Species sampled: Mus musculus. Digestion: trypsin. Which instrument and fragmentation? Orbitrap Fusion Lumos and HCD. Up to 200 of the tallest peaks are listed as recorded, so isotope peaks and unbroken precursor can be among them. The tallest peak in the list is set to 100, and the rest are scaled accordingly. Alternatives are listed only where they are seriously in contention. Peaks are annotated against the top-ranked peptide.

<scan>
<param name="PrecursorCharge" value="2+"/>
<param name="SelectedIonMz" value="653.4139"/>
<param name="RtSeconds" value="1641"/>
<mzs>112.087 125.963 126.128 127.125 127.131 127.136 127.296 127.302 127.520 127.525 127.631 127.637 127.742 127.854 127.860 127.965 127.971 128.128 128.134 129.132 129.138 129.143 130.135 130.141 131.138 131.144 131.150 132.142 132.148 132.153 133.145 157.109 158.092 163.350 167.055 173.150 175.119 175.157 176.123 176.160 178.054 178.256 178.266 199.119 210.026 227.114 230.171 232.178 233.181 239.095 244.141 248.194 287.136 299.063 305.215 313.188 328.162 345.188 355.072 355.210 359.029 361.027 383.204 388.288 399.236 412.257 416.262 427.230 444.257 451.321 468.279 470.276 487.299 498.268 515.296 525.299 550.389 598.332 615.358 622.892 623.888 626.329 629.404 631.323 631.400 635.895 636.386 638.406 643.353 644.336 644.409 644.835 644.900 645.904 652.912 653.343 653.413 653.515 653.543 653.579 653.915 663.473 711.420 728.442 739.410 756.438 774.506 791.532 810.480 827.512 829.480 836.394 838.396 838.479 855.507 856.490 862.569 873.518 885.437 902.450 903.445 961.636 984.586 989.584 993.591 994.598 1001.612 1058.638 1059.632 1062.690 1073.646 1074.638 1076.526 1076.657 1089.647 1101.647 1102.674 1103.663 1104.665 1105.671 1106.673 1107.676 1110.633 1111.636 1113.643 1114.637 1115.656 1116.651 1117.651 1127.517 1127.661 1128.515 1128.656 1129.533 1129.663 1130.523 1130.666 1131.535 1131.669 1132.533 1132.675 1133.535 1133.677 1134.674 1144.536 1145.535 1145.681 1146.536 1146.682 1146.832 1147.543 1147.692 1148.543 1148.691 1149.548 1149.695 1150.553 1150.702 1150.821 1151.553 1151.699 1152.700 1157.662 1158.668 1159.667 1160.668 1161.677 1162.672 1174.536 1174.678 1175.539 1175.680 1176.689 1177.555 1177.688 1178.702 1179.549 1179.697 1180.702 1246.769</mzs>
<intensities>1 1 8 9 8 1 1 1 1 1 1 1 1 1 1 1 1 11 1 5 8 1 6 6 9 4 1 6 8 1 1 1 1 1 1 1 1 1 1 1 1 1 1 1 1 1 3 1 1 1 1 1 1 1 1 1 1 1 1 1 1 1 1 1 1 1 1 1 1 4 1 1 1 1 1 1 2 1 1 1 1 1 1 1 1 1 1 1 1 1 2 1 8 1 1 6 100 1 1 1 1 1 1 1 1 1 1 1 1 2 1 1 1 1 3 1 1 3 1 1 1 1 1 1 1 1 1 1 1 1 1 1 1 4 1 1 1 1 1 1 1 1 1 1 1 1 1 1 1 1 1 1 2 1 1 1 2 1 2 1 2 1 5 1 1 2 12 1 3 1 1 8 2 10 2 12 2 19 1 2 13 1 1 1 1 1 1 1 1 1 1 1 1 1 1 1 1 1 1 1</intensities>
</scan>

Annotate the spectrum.
y1 (451.321) | y2 (550.389) | y3 (663.473) | y4 (791.532) | y5 (862.569) | y6 (961.636) | y7 (1062.690) | b2 (244.141) | b3 (345.188) | b4 (444.257) | b5 (515.296) | b6 (643.353) | b7 (756.438) | b8 (855.507) | y4-NH3 (774.506) | b2-NH3 (227.114) | b3-NH3 (328.162) | b4-NH3 (427.230) | b5-NH3 (498.268) | b6-NH3 (626.329) | b7-NH3 (739.410) | b8-NH3 (838.479) | a4 (416.262) | a5 (487.299) | a6 (615.358) | a7 (728.442) | a8 (827.512) | parent-H2O^2+ (644.409) | parent-NH3^2+ (644.900) | parent^2+ (653.413) | AQL internal (313.188) | VAQL internal (412.257) | imm. R-NH3 (112.087) | intact tag (305.215) | tag reporter (126.128) | tag reporter (127.125) | tag reporter (127.131) | tag reporter (127.136) | tag reporter (128.128) | tag reporter (128.134) | tag reporter (129.132) | tag reporter (129.138) | tag reporter (129.143) | tag reporter (130.135) | tag reporter (130.141) | tag reporter (131.138) | tag reporter (131.144) | tag reporter (131.150) | tag reporter (132.142) | tag reporter (132.148) | tag reporter (132.153) | tag reporter (133.145)

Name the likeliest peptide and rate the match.
RSTVAQLVK(+304.21) 0.99

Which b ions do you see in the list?
b2, b3, b4, b5, b6, b7 and b8.

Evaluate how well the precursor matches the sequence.
Calculation gives m/z 653.4123, hence an error of +2.4 ppm.